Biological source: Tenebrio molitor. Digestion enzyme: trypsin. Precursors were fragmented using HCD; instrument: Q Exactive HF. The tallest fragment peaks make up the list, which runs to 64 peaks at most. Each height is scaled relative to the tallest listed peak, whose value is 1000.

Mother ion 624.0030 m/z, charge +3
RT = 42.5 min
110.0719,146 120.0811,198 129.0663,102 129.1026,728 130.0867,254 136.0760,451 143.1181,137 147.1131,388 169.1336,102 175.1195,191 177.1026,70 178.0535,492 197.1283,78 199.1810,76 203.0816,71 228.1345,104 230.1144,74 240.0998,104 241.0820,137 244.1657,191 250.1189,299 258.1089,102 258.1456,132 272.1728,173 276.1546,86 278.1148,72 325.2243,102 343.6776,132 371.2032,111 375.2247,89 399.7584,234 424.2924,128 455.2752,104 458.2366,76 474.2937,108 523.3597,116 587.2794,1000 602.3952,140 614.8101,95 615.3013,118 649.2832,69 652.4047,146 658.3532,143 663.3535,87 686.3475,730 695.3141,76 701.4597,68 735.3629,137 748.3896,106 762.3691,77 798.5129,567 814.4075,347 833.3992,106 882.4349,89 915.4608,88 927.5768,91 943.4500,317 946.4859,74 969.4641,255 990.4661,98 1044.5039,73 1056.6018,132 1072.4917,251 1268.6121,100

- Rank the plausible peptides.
  - RVDSEVQEEPVKVVEK (confidence 99%)

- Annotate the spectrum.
  120.0811 [b2-17^2], 129.1026 [y1-18], 130.0867 [y1-17], 147.1131 [y1], 169.1336 [internal-PV-28], 177.1026 [b3-18^2], 197.1283 [internal-PV], 228.1345 [internal-VQ], 230.1144 [internal-QE-28], 240.0998 [internal-QE-18], 258.1089 [internal-QE], 258.1456 [y2-18], 276.1546 [y2], 325.2243 [internal-PVK], 343.6776 [b6^2], 371.2032 [b3], 375.2247 [y3], 399.7584 [y7^2], 424.2924 [internal-PVKV], 455.2752 [y8-18^2], 458.2366 [b4], 474.2937 [y4], 523.3597 [internal-PVKVV], 587.2794 [b5], 652.4047 [internal-PVKVVE], 658.3532 [a6], 686.3475 [b6], 701.4597 [y6], 748.3896 [b13^2], 798.5129 [y7], 814.4075 [b7], 915.4608 [a8], 943.4500 [b8], 1044.5039 [a9], 1056.6018 [y9], 1072.4917 [b9], 1268.6121 [b11]